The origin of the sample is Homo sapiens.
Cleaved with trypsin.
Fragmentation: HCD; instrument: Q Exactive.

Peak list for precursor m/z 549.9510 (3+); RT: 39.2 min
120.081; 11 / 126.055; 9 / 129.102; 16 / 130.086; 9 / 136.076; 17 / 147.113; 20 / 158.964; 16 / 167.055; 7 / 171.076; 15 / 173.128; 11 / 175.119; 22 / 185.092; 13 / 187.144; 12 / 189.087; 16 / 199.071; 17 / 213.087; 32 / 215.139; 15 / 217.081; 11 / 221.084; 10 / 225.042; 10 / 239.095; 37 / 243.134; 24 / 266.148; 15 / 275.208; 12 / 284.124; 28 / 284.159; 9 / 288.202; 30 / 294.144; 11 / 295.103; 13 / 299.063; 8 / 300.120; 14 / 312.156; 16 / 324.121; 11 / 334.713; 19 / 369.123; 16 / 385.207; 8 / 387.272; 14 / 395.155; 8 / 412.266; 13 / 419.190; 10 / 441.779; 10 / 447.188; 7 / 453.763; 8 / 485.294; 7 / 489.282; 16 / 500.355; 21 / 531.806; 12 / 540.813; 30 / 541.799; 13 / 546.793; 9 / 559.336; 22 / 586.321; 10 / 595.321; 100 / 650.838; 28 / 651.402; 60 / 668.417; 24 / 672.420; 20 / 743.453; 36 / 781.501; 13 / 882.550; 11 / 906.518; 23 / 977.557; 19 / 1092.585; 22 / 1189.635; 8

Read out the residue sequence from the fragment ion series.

A neutral mass of 1646.831 Da follows from the precursor at m/z 549.9510 with charge 3+.

y series, C-terminal residue first, counted from water plus a proton (19.018):
y1 147.113: +128.095 = K
y2 275.208: +128.095 = K
y3 412.266: +137.058 = H
y4 559.336: +147.070 = F
y5 672.420: +113.084 = L/I
y6 743.453: +71.033 = A
y7 906.518: +163.065 = Y
y8 977.557: +71.039 = A
y9 1092.585: +115.028 = D
y10 1189.635: +97.050 = P
Step from the final y ion to the whole peptide (MH+): 458.20 = an unassigned stretch

Combined: [gap 458.20]PDAYALFHKK. These steps give only the mass of each gap. Mass does not tell L from I, so L stands for either.

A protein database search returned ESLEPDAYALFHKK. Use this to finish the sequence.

ESLE accounts for the 458.20 gap (calc. 458.201).
The peptide's calculated mass is 1646.830 Da.

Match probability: 99%
Explained peaks: y(10)++ at 595.321, y(6)+ at 743.453, internal-PD at 213.087, internal-PDA at 284.124, y(11)-H2O++ at 650.838, internal-LE at 243.134, y(7)+ at 906.518, y(9)+ at 1092.585, y(4)+ at 559.336, y(5)+ at 672.420, y(1)+ at 147.113, y(8)+ at 977.557, b(2)-H2O+ at 199.071, immonium Y at 136.076, b(3)-H2O+ at 312.156, y(1)-H2O+ at 129.102, y(8)++ at 489.282, a(2)+ at 189.087, internal-LE-CO at 215.139, y(3)+ at 412.266, internal-PD-CO at 185.092, y(2)+ at 275.208, immonium F at 120.081, b(2)+ at 217.081, y(10)-H2O++ at 586.321, y(1)-NH3+ at 130.086, y(9)++ at 546.793, y(10)+ at 1189.635, y(7)++ at 453.763, internal-PDAY at 447.188